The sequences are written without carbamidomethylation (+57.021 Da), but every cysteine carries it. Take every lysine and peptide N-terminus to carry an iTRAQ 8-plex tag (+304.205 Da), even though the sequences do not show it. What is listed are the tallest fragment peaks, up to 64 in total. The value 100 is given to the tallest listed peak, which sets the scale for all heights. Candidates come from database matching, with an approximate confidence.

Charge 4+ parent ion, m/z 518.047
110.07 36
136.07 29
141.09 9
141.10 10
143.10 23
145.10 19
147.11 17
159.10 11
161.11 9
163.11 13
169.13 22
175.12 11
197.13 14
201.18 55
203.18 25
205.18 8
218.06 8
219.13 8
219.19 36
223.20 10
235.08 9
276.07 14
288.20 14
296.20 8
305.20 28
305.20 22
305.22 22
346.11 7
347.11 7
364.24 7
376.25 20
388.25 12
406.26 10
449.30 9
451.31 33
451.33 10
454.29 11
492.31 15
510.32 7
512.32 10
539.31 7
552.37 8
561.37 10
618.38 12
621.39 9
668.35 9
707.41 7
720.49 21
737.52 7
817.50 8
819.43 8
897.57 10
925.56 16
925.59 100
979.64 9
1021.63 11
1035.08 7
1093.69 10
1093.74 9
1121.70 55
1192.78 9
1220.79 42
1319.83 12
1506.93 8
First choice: TSKPVVVADCGQLS
Match confidence: strong, 90%
Chemical formula: C75[13C]14H153N23[15N]2O28S | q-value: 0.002 | Observed mass: 2068.159 Da
Labelled peaks: 219.13 = y2 | 296.20 = int. PVV | 406.26 = b1 | 454.29 = b3-H2O^2 | 925.59 = b3 | 1035.08 = prec^2 | 1121.70 = b5 | 1192.78 = a6 | 1220.79 = b6

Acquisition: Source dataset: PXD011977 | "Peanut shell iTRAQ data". Origin (species): Arachis hypogaea. Sample details: run type: fraction series; material: shell; extract: high-pH reversed-phase peptide fraction; itraq channels: mixed treatment conditions. Enzymatic digestion was performed using trypsin. The measurements were made on TripleTOF 5600.